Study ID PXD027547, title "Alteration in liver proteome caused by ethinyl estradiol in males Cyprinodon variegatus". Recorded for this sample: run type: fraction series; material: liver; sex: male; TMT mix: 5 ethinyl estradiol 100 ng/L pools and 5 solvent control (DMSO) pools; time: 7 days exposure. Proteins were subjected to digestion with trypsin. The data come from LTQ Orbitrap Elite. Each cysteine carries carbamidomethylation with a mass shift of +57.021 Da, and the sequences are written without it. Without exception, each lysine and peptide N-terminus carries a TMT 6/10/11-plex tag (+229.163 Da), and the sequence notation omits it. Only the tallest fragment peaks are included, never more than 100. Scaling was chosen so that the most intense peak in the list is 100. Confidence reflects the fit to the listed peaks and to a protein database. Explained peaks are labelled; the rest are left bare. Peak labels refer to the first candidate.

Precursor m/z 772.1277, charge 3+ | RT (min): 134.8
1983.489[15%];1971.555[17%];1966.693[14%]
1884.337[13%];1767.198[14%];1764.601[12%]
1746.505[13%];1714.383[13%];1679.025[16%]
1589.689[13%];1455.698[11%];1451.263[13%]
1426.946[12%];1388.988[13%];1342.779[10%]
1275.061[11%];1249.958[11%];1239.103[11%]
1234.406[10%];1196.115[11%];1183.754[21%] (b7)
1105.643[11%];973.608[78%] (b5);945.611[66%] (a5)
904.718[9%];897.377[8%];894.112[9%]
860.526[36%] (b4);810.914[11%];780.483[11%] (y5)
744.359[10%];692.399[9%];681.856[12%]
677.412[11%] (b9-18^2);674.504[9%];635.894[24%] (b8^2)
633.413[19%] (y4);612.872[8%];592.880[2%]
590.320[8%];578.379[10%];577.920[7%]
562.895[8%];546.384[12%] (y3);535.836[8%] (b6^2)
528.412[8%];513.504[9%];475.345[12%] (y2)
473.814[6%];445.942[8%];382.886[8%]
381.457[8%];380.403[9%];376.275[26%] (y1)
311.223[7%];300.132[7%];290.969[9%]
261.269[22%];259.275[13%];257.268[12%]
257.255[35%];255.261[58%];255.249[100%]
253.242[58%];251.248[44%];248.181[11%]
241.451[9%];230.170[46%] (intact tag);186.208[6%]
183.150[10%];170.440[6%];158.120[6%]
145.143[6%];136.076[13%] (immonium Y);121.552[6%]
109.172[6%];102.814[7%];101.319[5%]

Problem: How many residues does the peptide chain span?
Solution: The peptide has 15 residues.

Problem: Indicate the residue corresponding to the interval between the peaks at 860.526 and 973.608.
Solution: With a residue mass of 113.084, leucine or isoleucine (L/I) matches the gap of 113.082.

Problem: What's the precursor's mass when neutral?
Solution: It is 2313.361 Da, since (m/z − 1.00728) × 3 gives that value.

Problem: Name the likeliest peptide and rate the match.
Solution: DKTGLPISTYFSAVK 0.99

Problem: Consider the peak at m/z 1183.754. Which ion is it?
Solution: The m/z 1183.754 peak is b7, meaning the first 7 residues (DKTGLPI), charge 1+.

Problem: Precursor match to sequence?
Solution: Since the calculated m/z is 772.1257, the error works out to +2.6 ppm.

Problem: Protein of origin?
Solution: Probable glycerol kinase (A0A3Q2EC52), residues 151 to 165; it is shared, with other genes numbering 1.